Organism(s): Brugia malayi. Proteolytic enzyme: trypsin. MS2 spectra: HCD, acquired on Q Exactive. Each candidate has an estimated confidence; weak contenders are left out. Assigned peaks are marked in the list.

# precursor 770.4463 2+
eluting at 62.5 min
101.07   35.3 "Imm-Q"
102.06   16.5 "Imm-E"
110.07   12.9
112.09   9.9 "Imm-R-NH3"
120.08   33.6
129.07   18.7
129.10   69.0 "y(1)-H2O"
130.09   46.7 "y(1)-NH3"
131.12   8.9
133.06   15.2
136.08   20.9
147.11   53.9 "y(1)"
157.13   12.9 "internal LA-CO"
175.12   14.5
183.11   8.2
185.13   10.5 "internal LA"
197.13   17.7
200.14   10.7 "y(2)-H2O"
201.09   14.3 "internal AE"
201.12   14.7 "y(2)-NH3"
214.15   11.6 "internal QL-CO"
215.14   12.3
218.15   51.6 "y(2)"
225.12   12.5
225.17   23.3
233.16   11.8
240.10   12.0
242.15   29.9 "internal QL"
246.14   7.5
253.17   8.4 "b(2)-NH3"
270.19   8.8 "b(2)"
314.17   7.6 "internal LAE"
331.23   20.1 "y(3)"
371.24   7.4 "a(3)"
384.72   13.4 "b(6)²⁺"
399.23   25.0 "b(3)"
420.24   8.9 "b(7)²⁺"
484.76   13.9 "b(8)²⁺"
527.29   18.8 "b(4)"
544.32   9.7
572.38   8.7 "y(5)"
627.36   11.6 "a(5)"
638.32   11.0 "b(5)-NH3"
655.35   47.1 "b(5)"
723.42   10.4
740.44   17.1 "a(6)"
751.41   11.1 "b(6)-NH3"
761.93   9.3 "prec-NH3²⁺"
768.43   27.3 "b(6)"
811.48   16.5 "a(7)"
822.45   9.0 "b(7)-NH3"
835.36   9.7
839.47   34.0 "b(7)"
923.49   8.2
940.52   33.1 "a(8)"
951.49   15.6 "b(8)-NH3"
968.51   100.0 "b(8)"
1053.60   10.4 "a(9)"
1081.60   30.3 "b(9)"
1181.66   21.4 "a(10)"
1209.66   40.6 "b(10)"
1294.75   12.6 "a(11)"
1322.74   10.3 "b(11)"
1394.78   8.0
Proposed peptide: RLEQQLAELQIAK (0.99)
Mods: none
Precursor mass error: +0.0 ppm
Share of listed intensity explained: 78%
Bond coverage: 11 of 12
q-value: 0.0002
From protein: Moesin/ezrin/radixin homolog 1 (Bma-erm-1, A0A0K0J3J0)
Location: 368-380
Species: Brugia malayi
Observed mass: 1538.878 Da
Order not shown by the fragments: R1-L2